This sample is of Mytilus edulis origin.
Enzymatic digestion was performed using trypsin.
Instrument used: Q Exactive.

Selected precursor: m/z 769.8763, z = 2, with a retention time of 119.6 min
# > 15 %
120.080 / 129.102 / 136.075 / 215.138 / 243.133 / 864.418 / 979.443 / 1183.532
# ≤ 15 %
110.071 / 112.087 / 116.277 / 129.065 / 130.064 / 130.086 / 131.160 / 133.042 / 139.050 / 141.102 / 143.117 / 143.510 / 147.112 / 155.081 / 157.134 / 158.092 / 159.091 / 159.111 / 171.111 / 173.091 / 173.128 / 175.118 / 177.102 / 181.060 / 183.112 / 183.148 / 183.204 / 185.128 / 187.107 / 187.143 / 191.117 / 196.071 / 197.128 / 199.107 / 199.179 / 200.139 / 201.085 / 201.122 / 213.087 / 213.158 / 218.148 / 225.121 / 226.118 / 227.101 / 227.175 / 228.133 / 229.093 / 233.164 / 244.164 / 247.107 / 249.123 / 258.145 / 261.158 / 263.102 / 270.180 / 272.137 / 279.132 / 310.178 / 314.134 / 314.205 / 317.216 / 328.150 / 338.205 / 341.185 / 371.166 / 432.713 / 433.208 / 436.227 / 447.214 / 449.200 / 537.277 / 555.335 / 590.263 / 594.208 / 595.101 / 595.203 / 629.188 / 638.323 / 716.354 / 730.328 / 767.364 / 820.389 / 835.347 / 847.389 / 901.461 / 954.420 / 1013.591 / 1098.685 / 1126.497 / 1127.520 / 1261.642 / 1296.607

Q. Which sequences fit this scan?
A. EILGFDPETTFNR
Confidence in the match: 99%

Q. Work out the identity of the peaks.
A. {"112.087": "R-NH3 immonium", "120.080": "F immonium", "143.117": "internal LG-CO", "158.092": "y1-NH3", "171.111": "internal LG", "175.118": "y1", "199.107": "internal PE-CO", "199.179": "internal IL-CO", "213.087": "internal DP", "215.138": "a2", "225.121": "b2-H2O", "227.101": "internal PE", "227.175": "internal IL", "243.133": "b2", "249.123": "internal TF", "263.102": "internal FD", "272.137": "y2-NH3", "328.150": "internal PET", "338.205": "b3-H2O", "432.713": "y7 2+", "433.208": "internal LGFD", "436.227": "y3", "537.277": "y4", "638.323": "y5", "767.364": "y6", "847.389": "y7-NH3", "864.418": "y7", "979.443": "y8", "1183.532": "y10", "1296.607": "y11"}

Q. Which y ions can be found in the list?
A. y1, y3, y4, y5, y6, y7, y8, y10 and y11.

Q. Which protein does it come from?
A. GDP-fucose protein O-fucosyltransferase 2 (MEDL_34464, A0A8S3SJY6), residues 380 to 392.

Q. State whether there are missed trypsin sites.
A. No.